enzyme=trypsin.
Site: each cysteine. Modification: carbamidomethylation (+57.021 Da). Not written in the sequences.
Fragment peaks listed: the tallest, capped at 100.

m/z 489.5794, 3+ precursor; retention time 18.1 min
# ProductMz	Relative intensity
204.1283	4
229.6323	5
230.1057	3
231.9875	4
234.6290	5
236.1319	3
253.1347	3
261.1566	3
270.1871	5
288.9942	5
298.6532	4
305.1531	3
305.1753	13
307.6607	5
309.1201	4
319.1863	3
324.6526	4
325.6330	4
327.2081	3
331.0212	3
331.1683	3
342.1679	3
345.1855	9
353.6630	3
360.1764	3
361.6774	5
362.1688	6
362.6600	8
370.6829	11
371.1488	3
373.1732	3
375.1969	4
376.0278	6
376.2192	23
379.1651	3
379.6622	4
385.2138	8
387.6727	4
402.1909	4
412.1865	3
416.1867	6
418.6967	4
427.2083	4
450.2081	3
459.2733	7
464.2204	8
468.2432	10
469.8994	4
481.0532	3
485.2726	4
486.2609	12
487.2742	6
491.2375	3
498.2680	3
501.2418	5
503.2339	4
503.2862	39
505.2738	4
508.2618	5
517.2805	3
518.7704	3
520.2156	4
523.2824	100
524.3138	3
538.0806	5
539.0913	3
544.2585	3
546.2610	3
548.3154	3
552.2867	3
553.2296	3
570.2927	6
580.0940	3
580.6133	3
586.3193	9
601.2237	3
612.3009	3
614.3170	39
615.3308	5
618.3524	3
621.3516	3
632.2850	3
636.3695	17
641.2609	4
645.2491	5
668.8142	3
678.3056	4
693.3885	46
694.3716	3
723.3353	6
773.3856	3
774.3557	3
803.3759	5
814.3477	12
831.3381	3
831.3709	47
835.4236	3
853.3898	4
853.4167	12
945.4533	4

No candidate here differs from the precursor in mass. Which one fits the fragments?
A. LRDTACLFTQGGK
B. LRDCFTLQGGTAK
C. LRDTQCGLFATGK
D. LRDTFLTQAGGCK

Answer: C (LRDTQCGLFATGK).

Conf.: almost certain
Marked peaks: 204.1283 (y2+); 234.6290 (b4-H2O++); 253.1347 (y5-H2O++); 261.1566 (int(LF)); 270.1871 (b2+); 298.6532 (b5-H2O++); 305.1753 (y3+); 307.6607 (b5++); 376.2192 (y4+); 379.1651 (b6-NH3++); 385.2138 (b3+); 387.6727 (b6++); 416.1867 (b7++); 418.6967 (y8-NH3++); 427.2083 (y8++); 464.2204 (b8-NH3++); 468.2432 (b4-H2O+); 486.2609 (b4+); 491.2375 (y9++); 505.2738 (y5-H2O+); 523.2824 (y5+); 546.2610 (b9++); 586.3193 (a5+); 614.3170 (b5+); 618.3524 (y6-H2O+); 636.3695 (y6+); 668.8142 (y12-NH3++); 693.3885 (y7+); 774.3557 (b6+); 803.3759 (a7+); 814.3477 (b7-NH3+); 831.3709 (b7+); 835.4236 (y8-H2O+); 853.4167 (y8+)